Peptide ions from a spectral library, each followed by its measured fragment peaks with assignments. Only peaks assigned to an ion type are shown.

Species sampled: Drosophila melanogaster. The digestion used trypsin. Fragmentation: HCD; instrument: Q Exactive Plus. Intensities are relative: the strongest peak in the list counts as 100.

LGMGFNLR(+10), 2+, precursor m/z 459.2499
86.097	100	immonium L/I
104.053	38	immonium M
120.081	9	immonium F
143.118	9	a(2)
161.074	2	int. GM-CO
171.113	13	b(2)
185.127	5	y(1)
189.069	3	int. GM
298.211	1	y(2)
374.196	3	y(6)^2
412.254	3	y(3)
559.324	6	y(4)
616.344	32	y(5)
747.385	12	y(6)
804.406	26	y(7)
P(correct): 0.99

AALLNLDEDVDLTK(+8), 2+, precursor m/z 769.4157
115.087	7	a(2)
137.117	8	y(1)-H2O
143.082	15	b(2)
155.127	9	y(1)
185.128	7	int. AL
199.181	15	int. LL-CO
200.140	6	int. LN-CO
227.176	10	int. LL
228.135	13	int. LN
256.165	100	b(3)
298.212	5	int. ALL
341.219	10	int. LLN
341.255	13	a(4)
369.250	13	b(4)
466.267	27	b(5)-NH3
483.293	11	b(5)
484.287	16	y(4)
579.351	5	b(6)-NH3
583.354	9	y(5)
596.377	7	b(6)
641.835	7	y(11)^2
698.382	14	y(6)
760.899	6	precursor-NH3^2
827.424	19	y(7)
924.436	4	y(8)-H2O
942.451	72	y(8)
1055.536	41	y(9)
1152.552	10	b(11)-NH3
1169.579	88	b(11)
1265.638	5	b(12)-NH3
1282.664	31	b(12)
P(correct): 0.99